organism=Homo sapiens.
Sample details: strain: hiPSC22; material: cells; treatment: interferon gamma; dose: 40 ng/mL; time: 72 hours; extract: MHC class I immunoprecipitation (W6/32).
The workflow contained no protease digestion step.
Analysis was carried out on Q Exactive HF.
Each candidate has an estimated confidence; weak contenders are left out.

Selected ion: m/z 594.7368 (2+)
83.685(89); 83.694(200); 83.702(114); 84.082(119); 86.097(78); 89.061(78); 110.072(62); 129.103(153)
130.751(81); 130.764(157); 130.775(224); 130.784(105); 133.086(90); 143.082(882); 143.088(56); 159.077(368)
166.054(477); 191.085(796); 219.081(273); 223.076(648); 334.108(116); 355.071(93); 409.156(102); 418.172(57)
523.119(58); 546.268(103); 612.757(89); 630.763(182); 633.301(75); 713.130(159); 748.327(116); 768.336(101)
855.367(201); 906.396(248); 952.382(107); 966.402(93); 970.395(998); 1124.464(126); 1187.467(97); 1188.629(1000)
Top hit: SMDSKSSGWGM[+15.9949], 99%
Chemical formula: C47H73N13O19S2
Calculated monoisotopic mass: 1187.4587 Da
Explained intensity: 51%
Source protein: TAR DNA-binding protein 43 (TARDBP, Q13148)
Location: 404-414
Organism: Homo sapiens
Observed mass: 1187.459 Da
Residues whose order the peaks leave open: S1-M2, K5-G8
Fragment assignments:
y9 970.395
a2 191.085
y2 223.076
y1 166.054
y2-64 159.077
b2 219.081
y9-64 906.396
y8 855.367
imm(K-17) 84.082
b3 334.108
y9-18 952.382
y3 409.156
y7 768.336
b9 966.402
SSGW internal 418.172